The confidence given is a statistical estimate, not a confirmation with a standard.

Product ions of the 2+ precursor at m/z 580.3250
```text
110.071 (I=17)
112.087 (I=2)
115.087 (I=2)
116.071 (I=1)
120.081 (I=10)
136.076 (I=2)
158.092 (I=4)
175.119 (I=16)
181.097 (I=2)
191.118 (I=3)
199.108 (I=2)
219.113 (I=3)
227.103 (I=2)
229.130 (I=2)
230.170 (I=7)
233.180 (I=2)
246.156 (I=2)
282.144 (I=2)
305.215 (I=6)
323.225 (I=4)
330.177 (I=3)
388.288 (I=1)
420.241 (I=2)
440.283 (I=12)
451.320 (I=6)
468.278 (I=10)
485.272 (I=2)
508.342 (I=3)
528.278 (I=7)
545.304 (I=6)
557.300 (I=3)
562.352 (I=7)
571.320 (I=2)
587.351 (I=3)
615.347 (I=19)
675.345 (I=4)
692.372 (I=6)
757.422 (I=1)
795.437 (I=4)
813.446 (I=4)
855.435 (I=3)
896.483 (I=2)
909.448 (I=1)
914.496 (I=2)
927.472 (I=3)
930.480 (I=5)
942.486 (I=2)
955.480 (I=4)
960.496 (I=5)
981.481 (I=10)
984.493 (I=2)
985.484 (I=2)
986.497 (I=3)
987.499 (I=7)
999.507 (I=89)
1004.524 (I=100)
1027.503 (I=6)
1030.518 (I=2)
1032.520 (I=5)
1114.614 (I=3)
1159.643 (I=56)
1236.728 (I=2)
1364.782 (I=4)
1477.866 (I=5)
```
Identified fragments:
175.119: y1
246.156: y2
545.304: y5
692.372: y6
468.278: b1
615.347: b2
813.446: b4
914.496: b5
158.092: y1-NH3
229.130: y2-NH3
330.177: y3-NH3
528.278: y5-NH3
675.345: y6-NH3
795.437: b4-H2O
896.483: b5-H2O
440.283: a1
587.351: a2
571.320: prec-H2O^2
1159.643: prec
112.087: imm. R-NH3
120.081: imm. F
136.076: imm. Y
305.215: cleaved tag
Candidates, best first: {"[TMTpro]-YFPTTAR": "99%"}
Molecular formula: C48[13C]7H83N11[15N]2O14
Precursor error: -0.3 ppm
Intensity explained: 35%
Cleavages seen: 5 of 6
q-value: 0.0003
Precursor neutral mass: 1158.635 Da

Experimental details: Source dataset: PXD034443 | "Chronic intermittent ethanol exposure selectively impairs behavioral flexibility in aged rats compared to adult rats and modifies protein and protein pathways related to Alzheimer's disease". This one is from Rattus norvegicus. Recorded for this sample: material: hippocampus; time: young adult (8 weeks old at start); tmt mix: ethanol gavage and water gavage rats; fraction: 10. Proteins were cut into peptides with trypsin. Instrument used: Q Exactive HF.